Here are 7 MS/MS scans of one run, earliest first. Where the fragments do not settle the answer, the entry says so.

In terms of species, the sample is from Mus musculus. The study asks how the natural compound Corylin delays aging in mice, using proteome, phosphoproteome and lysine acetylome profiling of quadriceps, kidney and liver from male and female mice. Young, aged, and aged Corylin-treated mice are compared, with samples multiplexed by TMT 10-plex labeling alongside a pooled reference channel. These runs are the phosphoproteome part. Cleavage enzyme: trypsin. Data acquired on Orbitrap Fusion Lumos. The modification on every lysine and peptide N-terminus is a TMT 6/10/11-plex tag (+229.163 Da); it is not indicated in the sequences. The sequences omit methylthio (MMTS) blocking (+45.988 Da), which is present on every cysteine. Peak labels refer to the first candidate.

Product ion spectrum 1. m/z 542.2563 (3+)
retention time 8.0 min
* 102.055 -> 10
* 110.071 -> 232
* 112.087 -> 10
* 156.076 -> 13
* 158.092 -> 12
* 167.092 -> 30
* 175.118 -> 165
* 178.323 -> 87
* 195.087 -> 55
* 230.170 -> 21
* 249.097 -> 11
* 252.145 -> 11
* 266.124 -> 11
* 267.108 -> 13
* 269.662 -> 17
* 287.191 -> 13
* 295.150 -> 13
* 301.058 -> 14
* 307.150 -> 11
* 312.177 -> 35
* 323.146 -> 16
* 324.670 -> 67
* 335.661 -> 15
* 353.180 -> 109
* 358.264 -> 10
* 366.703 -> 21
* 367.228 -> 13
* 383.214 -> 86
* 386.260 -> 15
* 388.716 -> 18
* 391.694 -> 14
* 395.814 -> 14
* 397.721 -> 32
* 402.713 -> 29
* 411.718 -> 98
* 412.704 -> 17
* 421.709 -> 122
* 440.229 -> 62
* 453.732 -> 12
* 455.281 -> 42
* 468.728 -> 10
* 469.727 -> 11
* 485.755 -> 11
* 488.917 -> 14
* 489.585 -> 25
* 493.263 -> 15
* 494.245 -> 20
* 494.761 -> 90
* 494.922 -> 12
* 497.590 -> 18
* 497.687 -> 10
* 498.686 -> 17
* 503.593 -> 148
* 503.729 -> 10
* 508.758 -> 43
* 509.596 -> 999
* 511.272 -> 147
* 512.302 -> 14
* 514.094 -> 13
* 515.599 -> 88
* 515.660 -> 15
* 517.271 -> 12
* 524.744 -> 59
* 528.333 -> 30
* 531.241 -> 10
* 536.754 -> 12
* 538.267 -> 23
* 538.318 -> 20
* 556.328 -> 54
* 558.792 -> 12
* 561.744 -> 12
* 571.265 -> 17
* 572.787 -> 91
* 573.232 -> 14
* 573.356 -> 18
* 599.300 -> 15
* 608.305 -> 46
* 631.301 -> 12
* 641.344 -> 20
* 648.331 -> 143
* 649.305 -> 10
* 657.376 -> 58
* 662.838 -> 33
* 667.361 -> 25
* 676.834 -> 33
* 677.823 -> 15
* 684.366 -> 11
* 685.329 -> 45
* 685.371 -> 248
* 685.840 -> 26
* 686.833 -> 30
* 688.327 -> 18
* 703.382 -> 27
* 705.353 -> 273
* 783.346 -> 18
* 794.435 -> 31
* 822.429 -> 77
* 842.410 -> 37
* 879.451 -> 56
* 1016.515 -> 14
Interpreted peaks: y1 at 175.118 | y2 at 312.177 | y3 at 383.214 | y4 at 511.272 | y5 at 648.331 | y5(2+) at 324.670 | y6 at 705.353 | y6(2+) at 353.180 | y7 at 842.410 | y7(2+) at 421.709 | y9(2+) at 536.754 | b1 at 287.191 | b2 at 386.260 | b5 at 783.346 | y1-NH3 at 158.092 | y2-NH3 at 295.150 | y4-H2O at 493.263 | y4-NH3 at 494.245 | y5-NH3 at 631.301 | y6-NH3 at 688.327 | y10-H3PO4(2+) at 571.265 | b3-H3PO4 at 455.281 | b4-H3PO4 at 556.328 | b5-H3PO4 at 685.371 | b6-H3PO4 at 822.429 | b6-H3PO4(2+) at 411.718 | b7-H3PO4 at 879.451 | b7-H3PO4(2+) at 440.229 | b8-H3PO4 at 1016.515 | b8-H3PO4(2+) at 508.758 | b9-H3PO4(2+) at 572.787 | b10-H3PO4(2+) at 608.305 | b11-H3PO4(2+) at 676.834 | a2 at 358.264 | precursor-H3PO4(3+) at 509.596 | int. HG-CO at 167.092 | int. HG at 195.087 | int. EH-H2O at 249.097 | int. HQ at 266.124 | int. EH at 267.108 | int. GHQ at 323.146 | immonium E at 102.055 | immonium H at 110.071 | immonium R-NH3 at 112.087 | tag ion at 230.170
Proposed peptide: GVS[Phospho]TEHGHQAHR
How sure: 98%
Theoretical neutral mass: 1623.7470 Da | Share of listed intensity explained: 72% | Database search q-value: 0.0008 | Protein: Histidine-rich calcium-binding protein (Hrc, Q9WVE4) | Order not fixed by the main ion series: T4-E5

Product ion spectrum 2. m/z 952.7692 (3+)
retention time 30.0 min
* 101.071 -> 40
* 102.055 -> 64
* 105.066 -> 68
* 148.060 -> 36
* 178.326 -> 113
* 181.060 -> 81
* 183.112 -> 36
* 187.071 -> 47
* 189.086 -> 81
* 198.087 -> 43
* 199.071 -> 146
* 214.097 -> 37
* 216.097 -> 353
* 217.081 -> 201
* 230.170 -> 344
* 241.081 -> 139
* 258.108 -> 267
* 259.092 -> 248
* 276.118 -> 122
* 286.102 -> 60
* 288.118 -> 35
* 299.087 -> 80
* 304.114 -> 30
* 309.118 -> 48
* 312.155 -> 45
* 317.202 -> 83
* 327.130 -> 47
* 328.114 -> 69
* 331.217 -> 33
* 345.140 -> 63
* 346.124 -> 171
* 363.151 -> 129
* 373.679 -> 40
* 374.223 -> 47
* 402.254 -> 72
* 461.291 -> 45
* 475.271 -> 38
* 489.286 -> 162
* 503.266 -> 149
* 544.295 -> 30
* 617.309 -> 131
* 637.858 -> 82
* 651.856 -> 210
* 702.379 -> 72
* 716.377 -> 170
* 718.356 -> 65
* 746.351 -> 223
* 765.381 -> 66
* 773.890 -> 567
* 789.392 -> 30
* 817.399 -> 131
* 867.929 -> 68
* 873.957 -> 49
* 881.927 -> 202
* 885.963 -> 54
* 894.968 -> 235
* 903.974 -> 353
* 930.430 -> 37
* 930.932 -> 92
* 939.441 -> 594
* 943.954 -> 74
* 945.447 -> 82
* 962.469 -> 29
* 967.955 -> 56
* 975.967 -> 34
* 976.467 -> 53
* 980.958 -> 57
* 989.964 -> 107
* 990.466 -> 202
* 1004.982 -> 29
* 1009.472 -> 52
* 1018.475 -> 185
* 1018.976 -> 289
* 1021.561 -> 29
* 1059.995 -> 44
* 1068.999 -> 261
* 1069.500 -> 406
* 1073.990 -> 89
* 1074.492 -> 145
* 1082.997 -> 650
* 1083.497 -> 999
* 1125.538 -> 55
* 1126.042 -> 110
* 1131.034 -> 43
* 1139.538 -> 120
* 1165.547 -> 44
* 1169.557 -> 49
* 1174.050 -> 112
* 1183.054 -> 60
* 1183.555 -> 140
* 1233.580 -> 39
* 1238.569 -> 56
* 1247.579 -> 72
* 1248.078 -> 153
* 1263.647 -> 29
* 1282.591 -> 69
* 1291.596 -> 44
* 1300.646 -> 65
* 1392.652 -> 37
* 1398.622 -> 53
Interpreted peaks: y1 at 148.060 | y2 at 276.118 | y3 at 363.151 | b1 at 317.202 | b2 at 374.223 | b3 at 503.266 | b4 at 617.309 | b5 at 746.351 | b7 at 945.447 | b8(2+) at 651.856 | b9(2+) at 716.377 | b10(2+) at 773.890 | b12(2+) at 881.927 | b13(2+) at 939.441 | b14(2+) at 989.964 | b15(2+) at 1018.475 | b16(2+) at 1082.997 | b17(2+) at 1139.538 | b18(2+) at 1183.054 | b19(2+) at 1247.579 | y2-H2O at 258.108 | y2-NH3 at 259.092 | y3-H2O at 345.140 | y3-NH3 at 346.124 | b10-NH3(2+) at 765.381 | b13-H2O(2+) at 930.430 | b13-NH3(2+) at 930.932 | b14-H2O(2+) at 980.958 | b15-H2O(2+) at 1009.472 | b16-H2O(2+) at 1073.990 | b16-NH3(2+) at 1074.492 | b17-NH3(2+) at 1131.034 | b18-H2O(2+) at 1174.050 | b19-H2O(2+) at 1238.569 | a3 at 475.271 | a5 at 718.356 | int. GE at 187.071 | int. SE-CO at 189.086 | int. SQ-H2O at 198.087 | int. SE-H2O at 199.071 | int. SQ at 216.097 | int. SE at 217.081 | int. SES-H2O at 286.102 | int. TGE at 288.118 | int. SES at 304.114 | immonium Q at 101.071 | immonium E at 102.055 | tag ion at 230.170 | b14(2+)+i at 990.466 | b15(2+)+i at 1018.976 | b16(2+)+i at 1083.497 | b18(2+)+i at 1183.555 | b19(2+)+i at 1248.078
Proposed peptide: SGENEAQKEDSEDTGELSESQE
How sure: 99%
Theoretical neutral mass: 2855.2834 Da | Share of listed intensity explained: 70% | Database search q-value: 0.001 | Protein: SH3 domain-binding glutamic acid-rich protein (Sh3bgr, Q9WUZ7) | Order not fixed by the main ion series: A6-Q7, S11-E12

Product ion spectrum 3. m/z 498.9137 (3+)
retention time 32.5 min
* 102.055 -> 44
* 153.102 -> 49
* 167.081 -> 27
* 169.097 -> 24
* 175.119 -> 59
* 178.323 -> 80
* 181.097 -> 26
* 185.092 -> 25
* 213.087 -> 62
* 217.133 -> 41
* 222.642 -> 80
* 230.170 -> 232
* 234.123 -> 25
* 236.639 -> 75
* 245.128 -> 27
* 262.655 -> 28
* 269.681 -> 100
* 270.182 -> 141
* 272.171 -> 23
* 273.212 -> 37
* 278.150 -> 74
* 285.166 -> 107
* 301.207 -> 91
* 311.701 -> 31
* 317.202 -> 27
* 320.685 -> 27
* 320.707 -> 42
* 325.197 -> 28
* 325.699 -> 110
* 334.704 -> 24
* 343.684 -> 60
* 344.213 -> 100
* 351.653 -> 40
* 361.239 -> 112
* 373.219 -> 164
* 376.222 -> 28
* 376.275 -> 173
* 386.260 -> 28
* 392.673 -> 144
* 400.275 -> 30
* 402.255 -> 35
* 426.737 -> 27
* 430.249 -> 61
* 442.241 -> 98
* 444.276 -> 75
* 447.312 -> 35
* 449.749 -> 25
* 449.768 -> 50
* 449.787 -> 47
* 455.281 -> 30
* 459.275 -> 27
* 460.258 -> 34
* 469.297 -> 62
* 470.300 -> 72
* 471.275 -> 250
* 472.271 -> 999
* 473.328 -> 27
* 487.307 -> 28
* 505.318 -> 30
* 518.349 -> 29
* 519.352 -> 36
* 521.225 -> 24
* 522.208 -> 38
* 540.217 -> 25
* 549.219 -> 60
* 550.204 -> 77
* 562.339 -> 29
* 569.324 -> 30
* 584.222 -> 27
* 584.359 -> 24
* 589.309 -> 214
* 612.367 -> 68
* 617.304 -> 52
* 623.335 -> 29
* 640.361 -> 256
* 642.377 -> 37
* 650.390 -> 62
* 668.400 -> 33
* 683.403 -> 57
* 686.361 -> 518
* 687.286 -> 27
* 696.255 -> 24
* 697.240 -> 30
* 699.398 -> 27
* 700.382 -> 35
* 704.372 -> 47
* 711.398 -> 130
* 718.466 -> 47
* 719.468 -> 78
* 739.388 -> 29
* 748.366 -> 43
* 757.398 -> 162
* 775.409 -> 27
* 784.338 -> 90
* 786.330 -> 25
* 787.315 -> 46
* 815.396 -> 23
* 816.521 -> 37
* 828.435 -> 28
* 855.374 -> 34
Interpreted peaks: y1 at 175.119 | y3 at 373.219 | y4 at 540.217 | y5 at 687.286 | y6 at 784.338 | y6(2+) at 392.673 | y7 at 855.374 | b1 at 344.213 | b2 at 472.271 | b3 at 569.324 | b4 at 640.361 | b5 at 711.398 | y4-H3PO4 at 442.241 | y4-H2O at 522.208 | y5-H3PO4 at 589.309 | y6-H3PO4 at 686.361 | y6-H3PO4(2+) at 343.684 | y7-H3PO4 at 757.398 | y8-H3PO4 at 828.435 | b4-NH3 at 623.335 | a2 at 444.276 | a4 at 612.367 | a5 at 683.403 | int. PA at 169.097 | int. PF-CO at 217.133 | int. PF at 245.128 | tag ion at 230.170
Proposed peptide: NQPAAPFS[Phospho]PTR
How sure: 98%
Theoretical neutral mass: 1493.7231 Da | Share of listed intensity explained: 51% | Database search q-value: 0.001 | Protein: Synaptopodin-2 (Synpo2, Q91YE8) | Order not fixed by the main ion series: P9-T10

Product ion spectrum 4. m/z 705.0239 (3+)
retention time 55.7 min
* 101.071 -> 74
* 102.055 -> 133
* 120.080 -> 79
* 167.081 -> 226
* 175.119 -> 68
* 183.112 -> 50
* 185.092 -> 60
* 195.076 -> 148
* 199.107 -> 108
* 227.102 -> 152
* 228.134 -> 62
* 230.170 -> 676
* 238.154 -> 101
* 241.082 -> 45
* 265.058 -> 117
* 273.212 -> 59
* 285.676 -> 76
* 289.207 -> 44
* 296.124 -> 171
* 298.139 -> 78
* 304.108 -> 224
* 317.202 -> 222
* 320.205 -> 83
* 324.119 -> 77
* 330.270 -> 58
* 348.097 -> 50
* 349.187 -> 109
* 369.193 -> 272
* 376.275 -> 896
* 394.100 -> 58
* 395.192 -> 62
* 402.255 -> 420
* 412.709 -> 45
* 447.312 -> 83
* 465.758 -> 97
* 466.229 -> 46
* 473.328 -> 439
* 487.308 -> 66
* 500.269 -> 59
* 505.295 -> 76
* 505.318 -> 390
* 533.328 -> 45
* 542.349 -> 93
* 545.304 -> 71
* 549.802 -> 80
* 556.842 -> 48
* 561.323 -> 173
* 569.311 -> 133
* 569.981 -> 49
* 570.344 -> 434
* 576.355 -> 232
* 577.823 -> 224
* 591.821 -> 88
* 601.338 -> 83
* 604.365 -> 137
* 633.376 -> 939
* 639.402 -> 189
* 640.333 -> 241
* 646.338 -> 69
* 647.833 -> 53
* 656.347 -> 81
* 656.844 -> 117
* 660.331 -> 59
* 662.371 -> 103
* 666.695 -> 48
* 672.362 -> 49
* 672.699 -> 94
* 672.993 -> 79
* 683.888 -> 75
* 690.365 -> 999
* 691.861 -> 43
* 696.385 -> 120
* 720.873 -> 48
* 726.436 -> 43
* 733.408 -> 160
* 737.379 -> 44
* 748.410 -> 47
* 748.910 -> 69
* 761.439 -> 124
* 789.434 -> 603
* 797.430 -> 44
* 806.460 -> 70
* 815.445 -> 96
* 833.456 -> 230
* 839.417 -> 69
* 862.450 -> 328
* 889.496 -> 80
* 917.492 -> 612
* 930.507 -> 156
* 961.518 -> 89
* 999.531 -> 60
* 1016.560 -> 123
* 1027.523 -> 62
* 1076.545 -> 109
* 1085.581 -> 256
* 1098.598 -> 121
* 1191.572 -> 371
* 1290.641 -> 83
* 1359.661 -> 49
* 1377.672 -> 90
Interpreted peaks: y1 at 376.275 | y2 at 505.318 | y3 at 576.355 | y4 at 633.376 | y6 at 833.456 | y7 at 930.507 | y7(2+) at 465.758 | b1 at 317.202 | b3 at 561.323 | b4 at 690.365 | b5 at 789.434 | b6 at 917.492 | b7 at 1016.560 | y2-H2O at 487.308 | y6-H2O at 815.445 | y8-H3PO4(2+) at 500.269 | y9-H3PO4 at 1098.598 | y9-H3PO4(2+) at 549.802 | b7-NH3 at 999.531 | b8-H3PO4 at 1085.581 | a1 at 289.207 | a3 at 533.328 | a4 at 662.371 | a5 at 761.439 | a6 at 889.496 | precursor-H3PO4(3+) at 672.362 | int. PE-CO at 199.107 | int. PE at 227.102 | int. VQ at 228.134 | int. S[Phospho]P at 265.058 | int. PEA at 298.139 | int. S[Phospho]PE at 394.100 | immonium Q at 101.071 | immonium E at 102.055 | immonium F at 120.080 | tag ion at 230.170 | precursor-H3PO4(3+)+i at 672.699
Proposed peptide: SPFEVQVS[Phospho]PEAGAQ[Deamidated]K
How sure: 90%
Theoretical neutral mass: 2112.0546 Da | Share of listed intensity explained: 54% | Protein: Filamin-C (Flnc, Q8VHX6) | Order not fixed by the main ion series: P2-F3, E10-A11

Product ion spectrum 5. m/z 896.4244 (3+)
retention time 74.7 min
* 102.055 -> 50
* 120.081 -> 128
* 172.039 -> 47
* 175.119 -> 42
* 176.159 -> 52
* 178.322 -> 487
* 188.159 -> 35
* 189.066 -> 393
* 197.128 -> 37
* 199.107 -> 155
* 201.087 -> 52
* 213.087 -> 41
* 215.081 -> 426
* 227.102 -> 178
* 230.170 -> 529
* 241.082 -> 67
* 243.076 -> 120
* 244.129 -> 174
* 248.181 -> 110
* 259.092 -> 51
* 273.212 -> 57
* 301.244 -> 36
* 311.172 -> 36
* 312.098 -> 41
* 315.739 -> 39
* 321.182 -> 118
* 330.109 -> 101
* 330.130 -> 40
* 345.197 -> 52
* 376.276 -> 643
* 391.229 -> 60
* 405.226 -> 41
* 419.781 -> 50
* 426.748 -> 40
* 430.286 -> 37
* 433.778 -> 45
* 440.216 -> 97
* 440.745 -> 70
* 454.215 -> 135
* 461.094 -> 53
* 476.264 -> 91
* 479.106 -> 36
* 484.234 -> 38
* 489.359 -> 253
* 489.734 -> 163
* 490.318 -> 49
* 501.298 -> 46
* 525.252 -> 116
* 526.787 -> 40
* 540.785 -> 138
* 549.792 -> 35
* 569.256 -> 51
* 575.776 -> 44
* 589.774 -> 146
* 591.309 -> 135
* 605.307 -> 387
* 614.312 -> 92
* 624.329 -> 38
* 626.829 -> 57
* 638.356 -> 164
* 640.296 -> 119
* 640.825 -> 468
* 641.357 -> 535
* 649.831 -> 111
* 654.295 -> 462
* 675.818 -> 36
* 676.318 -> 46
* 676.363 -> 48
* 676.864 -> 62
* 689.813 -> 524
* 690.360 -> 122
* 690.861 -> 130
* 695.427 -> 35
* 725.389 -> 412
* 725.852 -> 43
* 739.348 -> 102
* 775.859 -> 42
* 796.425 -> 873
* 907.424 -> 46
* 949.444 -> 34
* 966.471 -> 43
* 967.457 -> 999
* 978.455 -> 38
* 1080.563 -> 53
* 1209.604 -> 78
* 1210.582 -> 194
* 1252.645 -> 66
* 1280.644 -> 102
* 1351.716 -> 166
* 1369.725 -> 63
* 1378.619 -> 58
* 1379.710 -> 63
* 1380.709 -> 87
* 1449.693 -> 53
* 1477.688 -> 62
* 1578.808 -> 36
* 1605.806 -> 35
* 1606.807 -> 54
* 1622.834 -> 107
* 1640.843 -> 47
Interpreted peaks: y1 at 376.276 | y2 at 489.359 | y3 at 638.356 | y4 at 725.389 | y5 at 796.425 | b1 at 345.197 | b2 at 501.298 | b6 at 907.424 | b6(2+) at 454.215 | b7 at 978.455 | b7(2+) at 489.734 | b8(2+) at 525.252 | b9(2+) at 589.774 | b10(2+) at 654.295 | b11 at 1378.619 | b11(2+) at 689.813 | b12 at 1477.688 | y3-NH3(2+) at 311.172 | b4-H3PO4 at 641.357 | b4-H3PO4(2+) at 321.182 | b6-H3PO4(2+) at 405.226 | b7-H3PO4(2+) at 440.745 | b8-H3PO4(2+) at 476.264 | b9-H3PO4 at 1080.563 | b9-H3PO4(2+) at 540.785 | b10-H3PO4 at 1209.604 | b10-H3PO4(2+) at 605.307 | b11-H3PO4 at 1280.644 | b11-H3PO4(2+) at 640.825 | b12-H3PO4 at 1379.710 | b12-H3PO4(2+) at 690.360 | b14-H3PO4 at 1605.806 | a12 at 1449.693 | int. VP at 197.128 | int. PE-CO at 199.107 | int. AE at 201.087 | int. PE at 227.102 | int. EE-H2O at 241.082 | int. EE at 259.092 | int. AEE at 330.130 | int. PAAAE at 440.216 | int. PAAAEE at 569.256 | immonium E at 102.055 | tag ion at 230.170 | b12-H3PO4(2+)+i at 690.861 | b12-H3PO4+i at 1380.709 | b14-H3PO4+i at 1606.807
Proposed peptide: DRAS[Phospho]PAAAEEAVPEWASCLK isolated at M+2
How sure: 99%
Theoretical neutral mass: 2684.2745 Da | Share of listed intensity explained: 59% | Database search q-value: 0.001 | Protein: Synaptopodin (Synpo, Q8CC35) | Order not fixed by the main ion series: A3-A6, P13-W15

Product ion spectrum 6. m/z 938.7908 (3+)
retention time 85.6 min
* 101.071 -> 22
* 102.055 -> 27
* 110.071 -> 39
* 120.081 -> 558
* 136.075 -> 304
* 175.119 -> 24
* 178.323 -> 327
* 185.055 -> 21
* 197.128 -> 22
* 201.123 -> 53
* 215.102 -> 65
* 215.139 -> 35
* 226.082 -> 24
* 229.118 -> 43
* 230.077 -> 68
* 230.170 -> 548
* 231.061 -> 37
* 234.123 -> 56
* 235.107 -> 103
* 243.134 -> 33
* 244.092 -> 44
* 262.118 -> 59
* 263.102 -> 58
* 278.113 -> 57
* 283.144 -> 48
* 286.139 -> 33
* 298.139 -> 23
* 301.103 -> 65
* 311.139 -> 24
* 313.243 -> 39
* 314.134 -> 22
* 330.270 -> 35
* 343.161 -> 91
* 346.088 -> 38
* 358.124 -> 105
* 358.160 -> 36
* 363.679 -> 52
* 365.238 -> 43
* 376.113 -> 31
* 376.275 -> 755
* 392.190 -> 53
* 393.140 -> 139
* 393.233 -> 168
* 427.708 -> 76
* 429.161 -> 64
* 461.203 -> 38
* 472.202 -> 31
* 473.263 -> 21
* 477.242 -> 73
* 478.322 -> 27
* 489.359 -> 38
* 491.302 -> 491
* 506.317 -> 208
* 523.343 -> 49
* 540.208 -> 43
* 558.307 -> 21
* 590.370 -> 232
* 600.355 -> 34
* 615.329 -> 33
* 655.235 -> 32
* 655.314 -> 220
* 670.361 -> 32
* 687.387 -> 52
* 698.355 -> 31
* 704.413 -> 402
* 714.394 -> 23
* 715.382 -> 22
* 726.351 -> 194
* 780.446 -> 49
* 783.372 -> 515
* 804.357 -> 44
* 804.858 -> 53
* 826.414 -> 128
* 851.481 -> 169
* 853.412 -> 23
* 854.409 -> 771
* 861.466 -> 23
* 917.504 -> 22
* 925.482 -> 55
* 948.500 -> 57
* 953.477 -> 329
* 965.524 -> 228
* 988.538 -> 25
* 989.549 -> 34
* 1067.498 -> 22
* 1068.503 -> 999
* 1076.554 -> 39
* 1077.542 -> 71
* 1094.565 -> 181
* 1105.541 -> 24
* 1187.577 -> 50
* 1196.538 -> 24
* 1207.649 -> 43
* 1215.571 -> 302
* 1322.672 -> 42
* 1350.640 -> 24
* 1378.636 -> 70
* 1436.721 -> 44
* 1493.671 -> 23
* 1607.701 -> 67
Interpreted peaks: y1 at 376.275 | y2 at 491.302 | y3 at 590.370 | y4 at 704.413 | y5 at 851.481 | y6 at 965.524 | y7 at 1094.565 | y8 at 1207.649 | y9 at 1322.672 | y10 at 1436.721 | b1 at 393.233 | b2 at 506.317 | b3 at 655.314 | b4 at 726.351 | b5 at 783.372 | b6 at 854.409 | b7 at 953.477 | b8 at 1068.503 | b9 at 1215.571 | b10 at 1378.636 | b12 at 1607.701 | y4-NH3 at 687.387 | y6-NH3 at 948.500 | y7-H2O at 1076.554 | y7-NH3 at 1077.542 | a1 at 365.238 | a2 at 478.322 | a4 at 698.355 | a6 at 826.414 | a7 at 925.482 | a9 at 1187.577 | a10 at 1350.640 | int. N[Deamidated]L-CO at 201.123 | int. VD at 215.102 | int. LE-CO at 215.139 | int. EN-H2O at 226.082 | int. N[Deamidated]L at 229.118 | int. NN[Deamidated] at 230.077 | int. NF-CO at 234.123 | int. DF-CO at 235.107 | int. LE at 243.134 | int. EN at 244.092 | int. NF at 262.118 | int. DF at 263.102 | int. YN at 278.113 | int. FY-CO at 283.144 | int. AVD at 286.139 | int. FY at 311.139 | int. NN[Deamidated]L at 343.161 | int. N[Deamidated]LE at 358.160 | int. YNN[Deamidated] at 393.140 | int. NN[Deamidated]LE at 472.202 | int. DFYN at 540.208 | immonium E at 102.055 | immonium F at 120.081 | immonium Y at 136.075 | tag ion at 230.170
Proposed peptide: YLCAGAVDFYNN[Deamidated]LENFNVDK
How sure: 70%
Alternative assignments: YLCAGAVDFYN[Deamidated]NLENFNVDK (20%)
Protein: Glycogen [starch] synthase, muscle (Gys1, Q9Z1E4)

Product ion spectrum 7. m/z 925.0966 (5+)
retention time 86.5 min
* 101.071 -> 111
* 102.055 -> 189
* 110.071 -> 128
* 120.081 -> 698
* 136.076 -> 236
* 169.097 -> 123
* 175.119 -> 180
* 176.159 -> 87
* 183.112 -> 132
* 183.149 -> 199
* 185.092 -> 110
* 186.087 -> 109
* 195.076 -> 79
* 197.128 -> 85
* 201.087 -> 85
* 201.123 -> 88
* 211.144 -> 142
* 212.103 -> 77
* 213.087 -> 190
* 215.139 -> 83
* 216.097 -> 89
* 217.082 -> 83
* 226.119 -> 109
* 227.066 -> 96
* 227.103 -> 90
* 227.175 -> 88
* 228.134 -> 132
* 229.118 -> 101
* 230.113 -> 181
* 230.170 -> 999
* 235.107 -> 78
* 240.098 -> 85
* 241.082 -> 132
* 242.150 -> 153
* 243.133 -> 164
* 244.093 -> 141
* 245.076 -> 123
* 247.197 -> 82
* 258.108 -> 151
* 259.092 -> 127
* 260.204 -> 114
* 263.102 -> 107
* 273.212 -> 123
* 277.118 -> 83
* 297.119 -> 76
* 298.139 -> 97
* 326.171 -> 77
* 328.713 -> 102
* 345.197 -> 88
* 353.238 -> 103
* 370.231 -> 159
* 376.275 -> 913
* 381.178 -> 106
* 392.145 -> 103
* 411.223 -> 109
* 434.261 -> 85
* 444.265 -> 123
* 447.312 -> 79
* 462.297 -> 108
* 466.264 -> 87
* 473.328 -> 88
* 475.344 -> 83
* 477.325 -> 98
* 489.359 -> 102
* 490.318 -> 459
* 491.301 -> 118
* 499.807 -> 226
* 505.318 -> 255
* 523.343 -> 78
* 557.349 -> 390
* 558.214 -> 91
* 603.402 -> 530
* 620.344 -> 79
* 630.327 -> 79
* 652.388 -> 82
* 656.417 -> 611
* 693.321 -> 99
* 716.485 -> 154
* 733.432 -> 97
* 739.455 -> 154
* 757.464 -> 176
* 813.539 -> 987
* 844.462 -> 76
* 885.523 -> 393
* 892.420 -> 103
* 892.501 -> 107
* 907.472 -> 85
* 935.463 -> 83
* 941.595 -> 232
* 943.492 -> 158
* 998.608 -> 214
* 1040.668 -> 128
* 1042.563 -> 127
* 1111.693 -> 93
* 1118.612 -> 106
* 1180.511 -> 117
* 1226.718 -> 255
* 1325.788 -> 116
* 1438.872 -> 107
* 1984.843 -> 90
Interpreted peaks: y1 at 376.275 | y2 at 490.318 | y3 at 603.402 | y4 at 716.485 | y5 at 813.539 | y6 at 941.595 | y7 at 1040.668 | b1 at 345.197 | b2 at 444.265 | b3 at 557.349 | b4 at 656.417 | b5 at 757.464 | b6 at 885.523 | b7 at 998.608 | b8 at 1111.693 | b9 at 1226.718 | b10 at 1325.788 | b11 at 1438.872 | b5-H2O at 739.455 | int. LPD at 326.171 | int. PDPA at 381.178 | int. PAIE at 411.223 | immonium Q at 101.071 | immonium E at 102.055 | immonium Y at 136.076 | tag ion at 230.170
Proposed peptide: DVLVTQLLDVLNNEEAQLPDPAIEDQGQEYVQPILNK isolated at M+2
How sure: 75%
Alternative assignments: DVLVTQLLDVLNN[Deamidated]EEAQLPDPAIEDQGQEYVQPILNK isolated at M+1 (10%); DVLVTQLLDVLN[Deamidated]NEEAQLPDPAIEDQGQEYVQPILNK isolated at M+1 (10%)
Protein: Transport and Golgi organization 2 homolog (Tango2, P54797)